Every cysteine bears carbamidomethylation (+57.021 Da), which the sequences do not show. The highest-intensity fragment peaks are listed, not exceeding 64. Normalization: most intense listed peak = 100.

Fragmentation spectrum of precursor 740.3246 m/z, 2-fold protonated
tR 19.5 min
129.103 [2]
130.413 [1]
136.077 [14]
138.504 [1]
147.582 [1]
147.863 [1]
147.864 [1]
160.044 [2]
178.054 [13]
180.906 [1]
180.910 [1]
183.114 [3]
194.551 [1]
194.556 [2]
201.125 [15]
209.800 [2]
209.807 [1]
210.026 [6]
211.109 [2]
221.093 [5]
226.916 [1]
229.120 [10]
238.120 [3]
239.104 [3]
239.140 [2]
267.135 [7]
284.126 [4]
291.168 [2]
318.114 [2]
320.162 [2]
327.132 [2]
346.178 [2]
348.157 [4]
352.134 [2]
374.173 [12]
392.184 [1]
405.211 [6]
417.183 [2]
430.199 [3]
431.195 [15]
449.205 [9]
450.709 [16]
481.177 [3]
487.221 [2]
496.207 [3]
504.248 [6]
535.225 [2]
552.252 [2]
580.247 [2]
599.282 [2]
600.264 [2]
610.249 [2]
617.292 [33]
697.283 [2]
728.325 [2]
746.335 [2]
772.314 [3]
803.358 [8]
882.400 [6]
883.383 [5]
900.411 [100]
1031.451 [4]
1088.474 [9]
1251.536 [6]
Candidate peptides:
1) EVYGMPGEPDNSGK, secure, 99%
Calculated mass: 1478.6348 Da
Cleavages seen: 9 of 13
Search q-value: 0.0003
Neutral mass: 1478.635 Da
Order not fixed by the main ion series: E1-V2, P9-D10, S12-K14
Marked peaks:
  129.103 y1-H2O
  136.077 Y immonium
  201.125 a2
  211.109 b2-H2O
  221.093 int(YG)
  229.120 b2
  284.126 int(PGE)
  291.168 y3
  320.162 int(VYG)
  327.132 int(PDN)
  352.134 int(YGM)
  374.173 b3-H2O
  392.184 b3
  405.211 y4
  431.195 b4-H2O
  449.205 b4
  450.709 y9²⁺
  496.207 int(PGEPD)
  552.252 a5
  580.247 b5
  599.282 y6-H2O
  600.264 y6-NH3
  610.249 int(PGEPDN)
  617.292 y6
  728.325 y7-H2O
  746.335 y7
  803.358 y8
  882.400 y9-H2O
  883.383 y9-NH3
  900.411 y9
  1031.451 y10
  1088.474 y11
  1251.536 y12

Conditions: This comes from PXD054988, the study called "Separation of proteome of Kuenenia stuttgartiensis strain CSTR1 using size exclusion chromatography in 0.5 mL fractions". organism=Candidatus Kuenenia stuttgartensis. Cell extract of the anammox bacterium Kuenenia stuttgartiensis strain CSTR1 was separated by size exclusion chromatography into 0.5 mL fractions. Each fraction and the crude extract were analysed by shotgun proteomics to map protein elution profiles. Sample details: run type: fraction series; strain: CSTR1; material: cell extract; extract: size exclusion fraction F4 (0.5 mL); fraction: F4. Digestion was done with trypsin. Mass spectrometer: Orbitrap Fusion. Fragmentation method: HCD.